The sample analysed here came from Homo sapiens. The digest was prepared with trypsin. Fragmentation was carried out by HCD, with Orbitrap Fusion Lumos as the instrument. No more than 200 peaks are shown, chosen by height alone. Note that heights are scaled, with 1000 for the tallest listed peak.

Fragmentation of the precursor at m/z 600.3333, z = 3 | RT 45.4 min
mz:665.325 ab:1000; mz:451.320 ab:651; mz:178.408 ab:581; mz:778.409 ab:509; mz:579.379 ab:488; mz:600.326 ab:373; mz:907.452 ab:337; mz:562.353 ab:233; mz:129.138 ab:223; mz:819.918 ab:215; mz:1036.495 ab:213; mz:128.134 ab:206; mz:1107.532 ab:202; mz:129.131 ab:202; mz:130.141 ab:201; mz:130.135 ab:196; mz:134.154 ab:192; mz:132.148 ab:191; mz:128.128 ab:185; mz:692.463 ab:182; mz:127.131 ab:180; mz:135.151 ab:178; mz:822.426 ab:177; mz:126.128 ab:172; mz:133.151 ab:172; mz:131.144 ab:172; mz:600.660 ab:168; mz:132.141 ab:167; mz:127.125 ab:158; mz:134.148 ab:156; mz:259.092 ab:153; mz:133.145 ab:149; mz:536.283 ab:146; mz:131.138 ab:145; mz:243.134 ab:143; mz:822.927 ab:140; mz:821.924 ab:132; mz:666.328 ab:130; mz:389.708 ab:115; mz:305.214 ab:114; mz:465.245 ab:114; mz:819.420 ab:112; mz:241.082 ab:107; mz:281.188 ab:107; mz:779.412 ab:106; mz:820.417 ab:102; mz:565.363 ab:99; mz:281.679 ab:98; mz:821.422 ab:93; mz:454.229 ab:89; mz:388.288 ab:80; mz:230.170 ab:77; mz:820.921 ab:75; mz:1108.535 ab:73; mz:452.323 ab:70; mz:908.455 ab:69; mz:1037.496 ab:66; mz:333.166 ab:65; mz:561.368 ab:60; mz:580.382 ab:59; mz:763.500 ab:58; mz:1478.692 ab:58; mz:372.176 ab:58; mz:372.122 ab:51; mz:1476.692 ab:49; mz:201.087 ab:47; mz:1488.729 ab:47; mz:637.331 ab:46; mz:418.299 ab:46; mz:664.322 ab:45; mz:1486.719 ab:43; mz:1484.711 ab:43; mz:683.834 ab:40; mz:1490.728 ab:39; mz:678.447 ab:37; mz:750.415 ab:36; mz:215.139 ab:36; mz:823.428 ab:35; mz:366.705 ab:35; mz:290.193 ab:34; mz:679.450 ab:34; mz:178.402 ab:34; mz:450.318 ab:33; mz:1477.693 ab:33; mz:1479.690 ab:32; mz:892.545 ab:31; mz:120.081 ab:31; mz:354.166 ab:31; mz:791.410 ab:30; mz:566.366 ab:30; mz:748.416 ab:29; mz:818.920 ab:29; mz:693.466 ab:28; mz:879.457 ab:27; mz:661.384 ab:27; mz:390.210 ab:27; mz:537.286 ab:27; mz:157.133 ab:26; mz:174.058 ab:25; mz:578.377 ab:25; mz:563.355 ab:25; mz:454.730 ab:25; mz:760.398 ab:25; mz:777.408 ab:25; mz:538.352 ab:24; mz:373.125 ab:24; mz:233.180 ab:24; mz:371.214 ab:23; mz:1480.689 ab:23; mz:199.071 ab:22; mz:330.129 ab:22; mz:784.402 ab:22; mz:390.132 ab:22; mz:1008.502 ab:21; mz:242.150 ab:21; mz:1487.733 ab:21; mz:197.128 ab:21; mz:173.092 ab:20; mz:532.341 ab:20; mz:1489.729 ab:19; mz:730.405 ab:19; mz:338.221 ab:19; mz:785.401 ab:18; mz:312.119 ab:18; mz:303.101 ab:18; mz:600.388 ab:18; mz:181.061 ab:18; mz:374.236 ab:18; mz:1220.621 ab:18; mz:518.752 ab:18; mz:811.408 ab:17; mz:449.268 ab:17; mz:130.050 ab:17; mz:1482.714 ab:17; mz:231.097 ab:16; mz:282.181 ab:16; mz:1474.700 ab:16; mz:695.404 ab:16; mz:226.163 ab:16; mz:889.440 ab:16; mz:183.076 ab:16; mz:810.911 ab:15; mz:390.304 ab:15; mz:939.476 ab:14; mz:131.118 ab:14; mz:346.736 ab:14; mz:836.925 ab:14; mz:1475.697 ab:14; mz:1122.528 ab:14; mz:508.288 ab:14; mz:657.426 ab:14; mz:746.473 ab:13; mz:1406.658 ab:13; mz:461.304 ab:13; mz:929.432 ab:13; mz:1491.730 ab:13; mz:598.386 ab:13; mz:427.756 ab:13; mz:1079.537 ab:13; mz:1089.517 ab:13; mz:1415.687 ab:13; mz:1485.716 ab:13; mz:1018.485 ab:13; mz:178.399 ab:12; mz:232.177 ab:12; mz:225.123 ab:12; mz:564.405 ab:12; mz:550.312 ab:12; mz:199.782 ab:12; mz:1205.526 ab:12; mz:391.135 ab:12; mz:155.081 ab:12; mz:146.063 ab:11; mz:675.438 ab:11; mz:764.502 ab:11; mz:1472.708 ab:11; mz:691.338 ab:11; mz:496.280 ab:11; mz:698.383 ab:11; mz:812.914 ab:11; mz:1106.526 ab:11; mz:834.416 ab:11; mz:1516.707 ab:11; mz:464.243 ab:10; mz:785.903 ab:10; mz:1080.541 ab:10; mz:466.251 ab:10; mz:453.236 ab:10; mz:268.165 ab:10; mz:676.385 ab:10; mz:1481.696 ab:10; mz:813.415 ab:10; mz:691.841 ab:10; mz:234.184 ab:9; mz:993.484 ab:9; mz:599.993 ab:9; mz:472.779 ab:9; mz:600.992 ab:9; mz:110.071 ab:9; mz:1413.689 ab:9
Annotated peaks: y1 +K(tmtpro) (451.320) | y1++ (226.163) | y2 +Q (579.379) | y2++ (290.193) | y3 +L (692.463) | y3++ (346.736) | y4 +A (763.500) | y5 +E (892.545) | b1 +(tmtpro)-C(cam) (465.245) | b2 +A (536.283) | b3 +E (665.325) | b4 +L (778.409) | b5 +E (907.452) | b6 +E (1036.495) | b7 +A (1107.532) | b8 +L (1220.621) | y2-H2O (561.368) | y2-NH3 (562.353) | y2-NH3++ (281.679) | y3-NH3 (675.438) | y3-NH3++ (338.221) | y4-NH3 (746.473) | b4-H2O (760.398) | b5-H2O (889.440) | b6-H2O (1018.485) | b7-H2O (1089.517) | a2 (508.288) | a3 (637.331) | a4 (750.415) | a5 (879.457) | a6 (1008.502) | a7 (1079.537) | internal AE-CO (173.092) | internal AE-H2O (183.076) | internal AE (201.087) | internal EL-CO (215.139) | internal EL-H2O (225.123) | internal EE-CO (231.097) | internal EE-H2O (241.082) | internal LQ (242.150) | internal EL (243.134) | internal EE (259.092) | internal EEA-H2O (312.119) | internal EEA (330.129) | internal ELE-H2O (354.166) | internal ELE (372.176) | cleaved tag (305.214) | tag reporter (126.128) | tag reporter (127.125) | tag reporter (127.131) | tag reporter (128.128) | tag reporter (128.134) | tag reporter (129.131) | tag reporter (129.138) | tag reporter (130.135) | tag reporter (130.141) | tag reporter (131.138) | tag reporter (131.144) | tag reporter (132.141) | tag reporter (132.148) | tag reporter (133.145) | tag reporter (133.151) | tag reporter (134.148) | tag reporter (134.154) | tag reporter (135.151) | y2-NH3++ M+1 (282.181) | y1 M+1 (452.323) | b1 M+1 (466.251) | b2 M+1 (537.286) | y2-NH3 M+1 (563.355) | y2 M+1 (580.382) | b3 M+1 (666.328) | y3 M+1 (693.466) | y4 M+1 (764.502) | b4 M+1 (779.412) | b5 M+1 (908.455) | b6 M+1 (1037.496) | a7 M+1 (1080.541) | b7 M+1 (1108.535)
Putative peptide: (tmtpro)-C(cam)AELEEALQK(tmtpro)
Confidence in the match: very strong
Modified residues: a TMTpro tag on the N-terminus, carbamidomethylation on C1 and a TMTpro tag on K10
Mass error: -0.6 ppm
Bond coverage: 9 of 9
Neutral mass: 1797.978 Da
Order taken from the database: none